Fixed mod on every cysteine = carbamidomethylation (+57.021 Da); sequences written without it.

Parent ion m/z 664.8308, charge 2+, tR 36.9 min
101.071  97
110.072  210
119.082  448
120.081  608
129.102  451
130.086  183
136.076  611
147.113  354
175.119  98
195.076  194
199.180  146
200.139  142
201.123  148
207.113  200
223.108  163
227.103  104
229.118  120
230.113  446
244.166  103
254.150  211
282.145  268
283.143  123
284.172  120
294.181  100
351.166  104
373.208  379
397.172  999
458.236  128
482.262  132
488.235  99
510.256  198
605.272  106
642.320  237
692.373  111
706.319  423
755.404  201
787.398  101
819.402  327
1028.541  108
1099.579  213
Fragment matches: y1 +K (147.11); y2 +H (284.17); y4 +SS (458.24); y5 +M[+15.9949] (605.27); y6 +T (706.32); y7 +L (819.40); b3 +[-17.0265]-QGI (282.15); b4 +D (397.17); b5 +L (510.26); y1-18 (129.10); y1-17 (130.09); y6-64 (642.32); y7-64 (755.40); a3 (254.15); a5 (482.26); Imm-Q (101.07); Imm-H (110.07)
Proposed peptide: [-17.0265]-QGIDLLTM[+15.9949]SSHK 99%
Modifications: cyclisation to pyroglutamate on the N-terminus and oxidation on M8
Chemical formula: C56H93N15O20S
Calculated mass: 1327.6442 Da
Bonds covered: 8 of 11
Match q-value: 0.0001
Observed mass: 1327.647 Da
Stretches of unproven order: Q1-I3

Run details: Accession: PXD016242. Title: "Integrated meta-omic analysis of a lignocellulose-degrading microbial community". Experimental condition: organism: SEM1b microbial consortium (Ruminiclostridium thermocellum, Coprothermobacter proteolyticus, Methanothermobacter thermautotrophicus and others); material: cells from culture; medium: spruce cellulose medium; time: 23 h. Cleavage enzyme: trypsin. Spectra from Q Exactive, fragmentation method HCD.